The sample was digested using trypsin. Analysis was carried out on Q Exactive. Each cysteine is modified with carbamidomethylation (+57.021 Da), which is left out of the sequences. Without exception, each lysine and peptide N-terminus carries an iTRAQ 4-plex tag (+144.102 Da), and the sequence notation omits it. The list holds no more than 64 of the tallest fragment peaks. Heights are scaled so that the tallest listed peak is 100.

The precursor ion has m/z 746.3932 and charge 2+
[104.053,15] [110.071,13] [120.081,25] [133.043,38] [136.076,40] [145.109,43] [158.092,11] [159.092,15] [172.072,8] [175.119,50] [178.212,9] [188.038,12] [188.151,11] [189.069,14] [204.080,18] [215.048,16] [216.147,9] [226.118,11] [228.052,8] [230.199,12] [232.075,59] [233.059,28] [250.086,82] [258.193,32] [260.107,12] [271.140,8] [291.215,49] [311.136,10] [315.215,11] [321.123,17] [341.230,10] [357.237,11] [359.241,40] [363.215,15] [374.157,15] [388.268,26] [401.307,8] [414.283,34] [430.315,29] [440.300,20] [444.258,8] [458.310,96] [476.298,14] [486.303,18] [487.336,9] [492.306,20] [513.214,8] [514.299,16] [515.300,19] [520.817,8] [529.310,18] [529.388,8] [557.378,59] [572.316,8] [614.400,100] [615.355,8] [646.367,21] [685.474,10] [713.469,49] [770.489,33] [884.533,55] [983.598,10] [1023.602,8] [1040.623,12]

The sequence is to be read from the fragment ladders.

Neutral mass 1490.772 Da (precursor m/z 746.3932, 2+).

b series, N-terminal end first, starting from the mass of a proton (1.007):
b1 258.193: +257.186 = L/I with the terminal +144.10
b2 359.241: +101.048 = T
b3 458.310: +99.069 = V
b4 557.378: +99.068 = V
b5 614.400: +57.022 = G
b6 713.469: +99.069 = V
b7 770.489: +57.020 = G
b8 884.533: +114.044 = N
b9 983.598: +99.065 = V
b10 1040.623: +57.025 = G
Last b ion to MH+ minus water: 433.15 = a gap of unknown composition

Combined: LTVVGVGNVG(433.15 Da). These steps give only the mass of each gap. Mass does not tell L from I, so L stands for either.

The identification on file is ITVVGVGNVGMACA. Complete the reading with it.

433.15: MAC[Carbamidomethyl]A, 433.145 by calculation
Peptide mass: 1490.771 Da (calculated).

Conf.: secure
Assignments: y2 250.086 | y3 321.123 | b1 258.193 | b2 359.241 | b3 458.310 | b4 557.378 | b5 614.400 | b6 713.469 | b7 770.489 | b8 884.533 | b9 983.598 | b10 1040.623 | y2-H2O 232.075 | b2-H2O 341.230 | b3-H2O 440.300 | b10-NH3 1023.602 | a1 230.199 | a3 430.315 | a6 685.474 | int. GN 172.072 | int. GM 189.069 | int. GMA 260.107 | int. VGN 271.140 | imm. M 104.053 | imm. C(cam) 133.043 | cleaved tag 145.109